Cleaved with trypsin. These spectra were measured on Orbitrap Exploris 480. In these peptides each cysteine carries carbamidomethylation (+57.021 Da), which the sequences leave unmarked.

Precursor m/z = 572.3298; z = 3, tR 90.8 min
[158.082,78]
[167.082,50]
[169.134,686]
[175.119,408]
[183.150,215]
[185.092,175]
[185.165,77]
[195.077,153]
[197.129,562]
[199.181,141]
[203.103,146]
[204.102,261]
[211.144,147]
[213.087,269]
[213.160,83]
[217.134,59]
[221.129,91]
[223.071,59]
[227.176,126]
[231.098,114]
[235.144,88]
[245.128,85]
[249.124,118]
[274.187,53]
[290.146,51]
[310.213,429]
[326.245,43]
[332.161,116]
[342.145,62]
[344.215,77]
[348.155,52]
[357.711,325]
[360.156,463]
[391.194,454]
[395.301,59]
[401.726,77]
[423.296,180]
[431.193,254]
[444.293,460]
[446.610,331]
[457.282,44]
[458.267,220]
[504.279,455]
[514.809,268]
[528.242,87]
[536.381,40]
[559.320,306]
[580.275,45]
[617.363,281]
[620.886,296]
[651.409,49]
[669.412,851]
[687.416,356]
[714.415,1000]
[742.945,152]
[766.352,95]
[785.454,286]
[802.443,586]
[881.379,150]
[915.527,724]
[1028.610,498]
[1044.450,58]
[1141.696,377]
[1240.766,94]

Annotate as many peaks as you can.
* 175.119 = y1
* 274.187 = y2
* 444.293 = y4
* 559.320 = y5
* 687.416 = y6
* 344.215 = y6++
* 802.443 = y7
* 401.726 = y7++
* 915.527 = y8
* 458.267 = y8++
* 1028.610 = y9
* 514.809 = y9++
* 1141.696 = y10
* 1240.766 = y11
* 620.886 = y11++
* 669.412 = y12++
* 446.610 = y12+++
* 742.945 = y13++
* 231.098 = b2
* 213.087 = b2-H2O
* 360.156 = b3-H2O
* 203.103 = a2
* 169.134 = int PV-CO
* 185.165 = int VL-CO
* 197.129 = int PV
* 199.181 = int LL-CO
* 213.160 = int VL
* 217.134 = int FP-CO
* 221.129 = int TF-CO
* 227.176 = int LL
* 245.128 = int FP
* 249.124 = int TF
* 310.213 = int PVL
* 326.245 = int VLL
* 423.296 = int PVLL
* 457.282 = int FPVL
* 536.381 = int PVLLL
* 651.409 = int PVLLLD

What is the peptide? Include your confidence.
ETFPVLLLDKDGIVR, probability 0.99